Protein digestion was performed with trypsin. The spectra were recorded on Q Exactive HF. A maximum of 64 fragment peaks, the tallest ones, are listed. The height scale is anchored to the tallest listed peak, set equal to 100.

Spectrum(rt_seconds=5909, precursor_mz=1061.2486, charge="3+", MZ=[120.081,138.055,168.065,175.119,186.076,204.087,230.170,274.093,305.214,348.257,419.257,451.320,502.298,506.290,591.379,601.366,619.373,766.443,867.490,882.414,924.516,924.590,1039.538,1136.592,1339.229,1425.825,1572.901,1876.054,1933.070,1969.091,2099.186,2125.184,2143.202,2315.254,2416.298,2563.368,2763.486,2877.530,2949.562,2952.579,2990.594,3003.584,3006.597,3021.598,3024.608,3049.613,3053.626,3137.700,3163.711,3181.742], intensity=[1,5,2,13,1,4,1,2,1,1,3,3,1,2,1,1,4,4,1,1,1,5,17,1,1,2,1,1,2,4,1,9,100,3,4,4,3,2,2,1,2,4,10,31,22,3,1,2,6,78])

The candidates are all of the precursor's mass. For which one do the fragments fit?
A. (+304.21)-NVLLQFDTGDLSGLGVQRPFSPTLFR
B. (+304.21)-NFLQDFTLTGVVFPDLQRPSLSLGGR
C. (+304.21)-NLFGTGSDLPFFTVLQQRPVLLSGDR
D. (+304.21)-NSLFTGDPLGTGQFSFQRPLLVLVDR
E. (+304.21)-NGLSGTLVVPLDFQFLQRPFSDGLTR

D. Compare the matched b and y ions: 4 for A, 3 for B, 4 for C, 19 for D and 3 for E.

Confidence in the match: confident
Fragment matches:
120.081: imm. F
175.119: y1
305.214: tag ion
419.257: b1
502.298: y4
506.290: b2
591.379: a3
601.366: y5
619.373: b3
766.443: b4
867.490: b5
924.516: b6
924.590: y8
1039.538: b7
1136.592: b8
1425.825: y12-NH3
1572.901: y13-NH3
1876.054: y16
1933.070: y17
2125.184: y19-H2O
2143.202: y19
2315.254: y21
2416.298: y22
2563.368: y23
2763.486: y25
2990.594: b25-NH3
3181.742: precursor